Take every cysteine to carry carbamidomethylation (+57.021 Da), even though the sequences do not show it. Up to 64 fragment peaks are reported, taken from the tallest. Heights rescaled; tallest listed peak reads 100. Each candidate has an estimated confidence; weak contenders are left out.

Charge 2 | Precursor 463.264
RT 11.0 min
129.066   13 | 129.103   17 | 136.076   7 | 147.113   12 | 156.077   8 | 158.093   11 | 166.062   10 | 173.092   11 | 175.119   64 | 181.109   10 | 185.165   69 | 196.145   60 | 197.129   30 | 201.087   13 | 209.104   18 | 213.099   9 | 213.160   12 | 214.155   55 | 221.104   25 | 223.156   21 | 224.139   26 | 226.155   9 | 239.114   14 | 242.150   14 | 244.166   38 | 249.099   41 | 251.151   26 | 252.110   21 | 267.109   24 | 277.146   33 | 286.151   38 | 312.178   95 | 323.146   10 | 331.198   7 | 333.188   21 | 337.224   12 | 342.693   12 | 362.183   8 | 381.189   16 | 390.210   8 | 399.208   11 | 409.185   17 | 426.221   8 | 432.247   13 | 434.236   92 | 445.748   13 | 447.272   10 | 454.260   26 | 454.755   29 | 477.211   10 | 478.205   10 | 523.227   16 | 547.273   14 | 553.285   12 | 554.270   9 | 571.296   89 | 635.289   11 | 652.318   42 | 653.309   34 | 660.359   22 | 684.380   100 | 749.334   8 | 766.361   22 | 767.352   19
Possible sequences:
1. QILHTTGR, probability 99%
Elemental formula: C39H68N14O12 | Intensity explained: 46% | Cleavages seen: 5 of 7 | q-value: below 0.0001 | Stretches of unproven order: Q1-I2, T6-G7
Assignments:
129.066   13 = n/a | 129.103   17 = n/a | 136.076   7 = n/a | 147.113   12 = n/a | 156.077   8 = n/a | 158.093   11 = y1-NH3+ | 166.062   10 = n/a | 173.092   11 = n/a | 175.119   64 = y1+ | 181.109   10 = n/a | 185.165   69 = n/a | 196.145   60 = n/a | 197.129   30 = n/a | 201.087   13 = n/a | 209.104   18 = n/a | 213.099   9 = n/a | 213.160   12 = n/a | 214.155   55 = a2+ | 221.104   25 = int(HT-H2O) | 223.156   21 = int(LH-CO) | 224.139   26 = b2-H2O+ | 226.155   9 = n/a | 239.114   14 = int(HT) | 242.150   14 = b2+ | 244.166   38 = n/a | 249.099   41 = n/a | 251.151   26 = int(LH) | 252.110   21 = n/a | 267.109   24 = n/a | 277.146   33 = y5-H2O++ | 286.151   38 = y5++ | 312.178   95 = n/a | 323.146   10 = n/a | 331.198   7 = n/a | 333.188   21 = y3+ | 337.224   12 = b3-H2O+ | 342.693   12 = y6++ | 362.183   8 = n/a | 381.189   16 = n/a | 390.210   8 = n/a | 399.208   11 = n/a | 409.185   17 = n/a | 426.221   8 = n/a | 432.247   13 = n/a | 434.236   92 = y4+ | 445.748   13 = n/a | 447.272   10 = n/a | 454.260   26 = parent-H2O++ | 454.755   29 = parent-NH3++ | 477.211   10 = n/a | 478.205   10 = n/a | 523.227   16 = n/a | 547.273   14 = n/a | 553.285   12 = y5-H2O+ | 554.270   9 = y5-NH3+ | 571.296   89 = y5+ | 635.289   11 = n/a | 652.318   42 = n/a | 653.309   34 = n/a | 660.359   22 = n/a | 684.380   100 = y6+ | 749.334   8 = n/a | 766.361   22 = n/a | 767.352   19 = n/a
Likely co-fragmented peptide: EHIDTSPK [z=2] - y1+ 147.113 | y2+ 244.166 | b2+ 267.109 | y3+ 331.198 | y4+ 432.247 | y5+ 547.273 | y6+ 660.359

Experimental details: Material from Moorella thermoacetica ATCC 39073 was analysed. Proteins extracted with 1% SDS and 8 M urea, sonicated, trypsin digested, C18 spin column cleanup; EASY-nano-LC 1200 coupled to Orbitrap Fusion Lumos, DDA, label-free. The sample: strain: ATCC 39073. The proteins were cleaved with trypsin. Spectra were acquired by HCD fragmentation; the instrument was Orbitrap Fusion Lumos.